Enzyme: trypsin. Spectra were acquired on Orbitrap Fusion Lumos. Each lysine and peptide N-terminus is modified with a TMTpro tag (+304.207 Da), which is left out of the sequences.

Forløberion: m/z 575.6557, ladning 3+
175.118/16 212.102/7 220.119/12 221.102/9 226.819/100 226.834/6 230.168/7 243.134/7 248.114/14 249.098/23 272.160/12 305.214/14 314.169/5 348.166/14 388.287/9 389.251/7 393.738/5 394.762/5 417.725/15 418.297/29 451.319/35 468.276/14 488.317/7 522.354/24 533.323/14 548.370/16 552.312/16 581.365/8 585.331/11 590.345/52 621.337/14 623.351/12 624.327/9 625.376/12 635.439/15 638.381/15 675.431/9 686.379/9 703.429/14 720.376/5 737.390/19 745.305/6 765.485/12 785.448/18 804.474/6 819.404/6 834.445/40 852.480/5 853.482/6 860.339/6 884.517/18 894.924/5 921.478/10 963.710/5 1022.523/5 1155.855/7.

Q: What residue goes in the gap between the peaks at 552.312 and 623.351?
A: Between the peaks lies a gap of 71.039, matching alanine (A), for which the residue mass is 71.037.

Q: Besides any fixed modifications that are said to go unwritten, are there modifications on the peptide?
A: Yes; deamidation on N2.

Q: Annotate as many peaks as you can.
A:
175.118: y1 +R
389.251: y3 +TL
552.312: y4 +Y
623.351: y5 +A
737.390: y6 +N
834.445: y7 +P
417.725: y7²⁺
921.478: y8 +S
1022.523: y9 +T
418.297: b1 +I
533.323: b2 +N[Deamidated]
590.345: b3 +G
703.429: b4 +I
804.474: b5 +T
675.431: a4
272.160: int. GIT
305.214: intact tag

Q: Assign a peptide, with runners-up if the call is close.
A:
1. IN[Deamidated]GITSPNAYTLR (prob. 99%)

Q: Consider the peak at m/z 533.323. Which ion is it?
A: m/z 533.323 is assigned as b2, that is, the first 2 residues (IN), charge 1+.

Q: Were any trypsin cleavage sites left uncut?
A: It has none.

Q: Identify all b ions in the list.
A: b1, b2, b3, b4 and b5.

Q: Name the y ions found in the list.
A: y1, y3, y4, y5, y6, y7, y8 and y9.